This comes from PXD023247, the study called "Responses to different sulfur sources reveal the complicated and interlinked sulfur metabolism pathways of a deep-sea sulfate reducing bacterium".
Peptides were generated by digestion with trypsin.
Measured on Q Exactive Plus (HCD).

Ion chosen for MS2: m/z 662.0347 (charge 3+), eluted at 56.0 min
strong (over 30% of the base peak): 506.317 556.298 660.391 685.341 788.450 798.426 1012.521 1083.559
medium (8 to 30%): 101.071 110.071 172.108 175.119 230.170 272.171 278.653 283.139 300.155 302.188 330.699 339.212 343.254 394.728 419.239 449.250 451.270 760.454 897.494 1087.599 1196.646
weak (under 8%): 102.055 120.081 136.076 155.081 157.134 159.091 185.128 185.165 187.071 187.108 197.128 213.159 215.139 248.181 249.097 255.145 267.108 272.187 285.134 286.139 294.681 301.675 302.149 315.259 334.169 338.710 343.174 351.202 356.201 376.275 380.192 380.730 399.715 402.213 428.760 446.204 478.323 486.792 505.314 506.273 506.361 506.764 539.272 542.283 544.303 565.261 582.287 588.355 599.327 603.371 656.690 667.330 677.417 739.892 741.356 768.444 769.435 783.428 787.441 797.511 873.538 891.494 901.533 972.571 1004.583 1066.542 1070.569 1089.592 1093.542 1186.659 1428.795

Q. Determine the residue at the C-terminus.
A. It is arginine (R).

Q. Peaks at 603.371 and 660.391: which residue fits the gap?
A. Gap of 57.020 observed, consistent with residue mass 57.021 for glycine (G).

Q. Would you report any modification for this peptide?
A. Yes (a TMT 6/10/11-plex tag on the N-terminus).

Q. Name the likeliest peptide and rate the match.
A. [TMT6plex]-IYPGQIADVLEHFPR (prob. 0.99)

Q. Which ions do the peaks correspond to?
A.
m/z 101.071: imm Q
m/z 102.055: imm E
m/z 110.071: imm H
m/z 120.081: imm F
m/z 136.076: imm Y
m/z 155.081: internal PG
m/z 157.134: internal IA-CO
m/z 175.119: y1
m/z 185.128: internal IA
m/z 185.165: internal VL-CO
m/z 187.071: internal AD
m/z 213.159: internal VL
m/z 230.170: tag ion
m/z 249.097: internal EH-H2O
m/z 255.145: y2-NH3
m/z 267.108: internal EH
m/z 272.171: y2
m/z 278.653: y4++
m/z 283.139: internal PGQ
m/z 285.134: internal HF
m/z 286.139: internal ADV
m/z 300.155: internal IAD
m/z 315.259: a1
m/z 334.169: y5-H2O++
m/z 343.174: y5++
m/z 343.254: b1
m/z 380.192: internal LEH
m/z 399.715: y6++
m/z 402.213: y3-NH3
m/z 419.239: y3
m/z 446.204: internal YPGQ
m/z 449.250: y7++
m/z 478.323: a2
m/z 506.317: b2
m/z 506.764: y8++
m/z 539.272: y4-NH3
m/z 542.283: y9++
m/z 556.298: y4
m/z 582.287: internal PGQIAD
m/z 603.371: b3
m/z 660.391: b4
m/z 667.330: y5-H2O
m/z 685.341: y5
m/z 739.892: y13++
m/z 760.454: a5
m/z 783.428: b12++
m/z 788.450: b5
m/z 798.426: y6
m/z 873.538: a6
m/z 897.494: y7
m/z 901.533: b6
m/z 972.571: b7
m/z 1012.521: y8
m/z 1070.569: b8-NH3
m/z 1083.559: y9
m/z 1087.599: b8
m/z 1186.659: b9
m/z 1196.646: y10
m/z 1428.795: b11

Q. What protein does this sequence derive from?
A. Phenylacetate-coenzyme A ligase (DQK91_03350, A0A6P1ZJE3), residues 338 to 352.

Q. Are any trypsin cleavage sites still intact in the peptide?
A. None.

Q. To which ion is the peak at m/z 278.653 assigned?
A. Ion: y4++. m/z: 278.653. Corresponds to the last 4 residues (HFPR), charge 2+.